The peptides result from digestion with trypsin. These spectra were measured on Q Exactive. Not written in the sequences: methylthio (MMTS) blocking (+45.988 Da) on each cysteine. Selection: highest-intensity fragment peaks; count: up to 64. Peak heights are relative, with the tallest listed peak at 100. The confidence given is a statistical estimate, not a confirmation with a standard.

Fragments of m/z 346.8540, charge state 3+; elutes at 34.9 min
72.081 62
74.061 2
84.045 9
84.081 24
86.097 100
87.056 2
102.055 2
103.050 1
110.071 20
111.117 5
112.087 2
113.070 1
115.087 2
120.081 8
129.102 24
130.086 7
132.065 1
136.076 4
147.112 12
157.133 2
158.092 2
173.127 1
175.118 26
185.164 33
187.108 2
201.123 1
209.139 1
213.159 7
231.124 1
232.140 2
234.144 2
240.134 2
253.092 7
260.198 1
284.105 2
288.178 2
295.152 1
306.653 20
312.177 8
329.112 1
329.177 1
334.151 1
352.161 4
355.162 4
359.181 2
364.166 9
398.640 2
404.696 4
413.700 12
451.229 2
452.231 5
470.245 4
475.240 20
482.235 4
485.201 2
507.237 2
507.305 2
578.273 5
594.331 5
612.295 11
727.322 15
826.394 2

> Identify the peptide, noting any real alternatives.
VIVDHYHR
Match probability: 0.99

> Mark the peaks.
| m/z | ion |
|---|---|
| 86.097 | immonium L/I |
| 72.081 | immonium V |
| 185.164 | a2 |
| 175.118 | y1 |
| 475.240 | y3 |
| 306.653 | y4 2+ |
| 110.071 | immonium H |
| 727.322 | y5 |
| 413.700 | y6 2+ |
| 612.295 | y4 |
| 364.166 | y5 2+ |
| 312.177 | y2 |
| 213.159 | b2 |
| 253.092 | DH internal |
| 355.162 | y5-H2O 2+ |
| 404.696 | y6-H2O 2+ |
| 136.076 | immonium Y |
| 352.161 | VDH internal |
| 470.245 | y7 2+ |
| 158.092 | y1-NH3 |
| 112.087 | immonium R-NH3 |
| 826.394 | y6 |
| 295.152 | y2-NH3 |